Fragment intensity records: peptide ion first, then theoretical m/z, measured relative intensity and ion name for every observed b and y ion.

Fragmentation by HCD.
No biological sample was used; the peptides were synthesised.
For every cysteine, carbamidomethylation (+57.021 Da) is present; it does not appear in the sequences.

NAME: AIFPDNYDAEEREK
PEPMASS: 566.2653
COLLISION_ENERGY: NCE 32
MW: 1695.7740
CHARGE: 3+
Product m/z,abundance,annotation
147.113,2,y1
185.128,30,b2
281.153,1,y4^2+
332.197,3,b3
381.193,6,y6^2+
432.257,5,y3
520.238,3,y8^2+
561.299,9,y4
577.260,14,y9^2+
634.773,19,y10^2+
683.299,100,y11^2+
690.342,7,y5
756.834,46,y12^2+
761.379,17,y6
876.406,15,y7
1039.469,7,y8
1136.490,1,b10
1153.512,7,y9
1268.539,8,y10

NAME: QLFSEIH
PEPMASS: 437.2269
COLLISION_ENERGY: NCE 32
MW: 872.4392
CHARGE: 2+
Product m/z,abundance,annotation
156.077,100,y1
242.150,5,b2
269.161,27,y2
316.656,4,y5^2+
398.203,7,y3
485.235,38,y4
605.293,3,b5
632.304,27,y5
745.388,2,y6

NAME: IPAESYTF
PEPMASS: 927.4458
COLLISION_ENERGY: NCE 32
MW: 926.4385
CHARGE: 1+
Product m/z,abundance,annotation
211.144,76,b2
267.134,50,y2
282.181,58,b3
411.224,100,b4
498.256,64,b5
661.319,26,b6
762.367,20,b7
814.362,87,y7

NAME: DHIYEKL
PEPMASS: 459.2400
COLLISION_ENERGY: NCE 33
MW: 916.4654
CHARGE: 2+
Product m/z,abundance,annotation
132.102,26,y1
253.093,100,b2
260.197,20,y2
366.177,45,b3
389.239,5,y3
393.693,4,b6^2+
401.727,9,y6^2+
529.241,11,b4
552.303,9,y4
658.283,10,b5
665.387,6,y5
786.378,2,b6

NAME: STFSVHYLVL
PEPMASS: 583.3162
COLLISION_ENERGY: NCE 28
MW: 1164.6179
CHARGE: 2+
Product m/z,abundance,annotation
132.102,54,y1
189.087,36,b2
231.170,39,y2
411.693,11,b7^2+
468.235,7,b8^2+
644.377,10,y5
659.315,18,b6
822.378,36,b7
830.477,9,y7
935.462,100,b8
977.545,26,y8
1034.531,47,b9